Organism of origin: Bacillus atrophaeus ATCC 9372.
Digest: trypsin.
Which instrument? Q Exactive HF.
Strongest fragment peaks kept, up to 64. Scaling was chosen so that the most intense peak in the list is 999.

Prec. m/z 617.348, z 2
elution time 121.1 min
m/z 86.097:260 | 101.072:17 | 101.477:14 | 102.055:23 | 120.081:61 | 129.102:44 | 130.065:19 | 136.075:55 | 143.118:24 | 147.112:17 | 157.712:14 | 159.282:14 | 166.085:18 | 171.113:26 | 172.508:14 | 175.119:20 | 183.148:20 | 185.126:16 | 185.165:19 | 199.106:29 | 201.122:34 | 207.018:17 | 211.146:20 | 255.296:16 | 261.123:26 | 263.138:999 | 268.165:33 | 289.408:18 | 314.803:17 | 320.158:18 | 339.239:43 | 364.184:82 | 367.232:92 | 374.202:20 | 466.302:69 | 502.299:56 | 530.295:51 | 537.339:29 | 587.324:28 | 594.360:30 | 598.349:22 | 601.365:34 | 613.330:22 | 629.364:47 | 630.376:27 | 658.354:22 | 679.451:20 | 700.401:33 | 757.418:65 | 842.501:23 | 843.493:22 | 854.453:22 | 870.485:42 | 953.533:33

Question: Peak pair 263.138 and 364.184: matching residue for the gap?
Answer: The residue mass of threonine (T) is 101.048, which matches the gap of 101.046.

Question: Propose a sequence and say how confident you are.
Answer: YPLGVVAGITPF
Confidence in the match: 0.99

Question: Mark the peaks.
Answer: 86.097 (immonium L/I) | 120.081 (immonium F) | 136.075 (immonium Y) | 143.118 (int LG-CO) | 166.085 (y1+) | 171.113 (int LG) | 199.106 (int TP) | 261.123 (b2+) | 263.138 (y2+) | 268.165 (int PLG) | 364.184 (y3+) | 367.232 (int PLGV) | 374.202 (b3+) | 466.302 (int PLGVV) | 502.299 (a5+) | 530.295 (b5+) | 537.339 (int PLGVVA) | 587.324 (y6-H2O+) | 601.365 (a6+) | 629.364 (b6+) | 700.401 (b7+) | 757.418 (b8+) | 953.533 (b10-H2O+)

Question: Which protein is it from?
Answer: Malonate-semialdehyde dehydrogenase (iolA, A0ABN3Z6U2), residues 143 to 154.